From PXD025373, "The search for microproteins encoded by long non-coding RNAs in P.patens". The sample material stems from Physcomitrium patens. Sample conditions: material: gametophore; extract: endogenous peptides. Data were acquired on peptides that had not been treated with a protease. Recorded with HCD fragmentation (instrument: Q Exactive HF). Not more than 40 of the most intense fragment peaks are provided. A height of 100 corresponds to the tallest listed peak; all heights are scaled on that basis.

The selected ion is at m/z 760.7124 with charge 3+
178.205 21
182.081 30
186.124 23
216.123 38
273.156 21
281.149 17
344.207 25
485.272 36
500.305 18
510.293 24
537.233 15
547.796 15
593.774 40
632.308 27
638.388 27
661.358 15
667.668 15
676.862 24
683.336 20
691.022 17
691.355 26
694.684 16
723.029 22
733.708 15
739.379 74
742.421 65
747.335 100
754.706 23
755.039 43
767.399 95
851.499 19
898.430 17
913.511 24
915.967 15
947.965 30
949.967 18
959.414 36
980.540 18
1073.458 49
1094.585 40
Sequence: [Acetyl]-ASGKVM[Oxidation]DPDNLNENVKKTVY, 99%
Chemical formula: C97H158N26O35S
Theoretical neutral mass: 2279.1104 Da
Mass error: +2.2 ppm
Intensity explained: 75%
Protein's organism: Physcomitrium patens
Observed mass: 2279.115 Da
Order not shown by the fragments: S2-K4, P8-D9, N14-V15
Marked peaks:
182.081  y1
186.124  internal GK
273.156  internal SGK
281.149  y2
485.272  b5
510.293  y4
537.233  b10^2
547.796  y9^2
593.774  b11^2
632.308  b6
638.388  y5
661.358  y11^2
683.336  b7-CH4SO
723.029  y19^3
739.379  prec-CH4SO^3
747.335  b7
754.706  prec-H2O^3
755.039  prec-NH3^3
767.399  y13^2
851.499  y7
898.430  y15^2
915.967  y16-CH4SO^2
947.965  y16^2
949.967  b17^2
959.414  b9
980.540  y8
1073.458  b10
1094.585  y9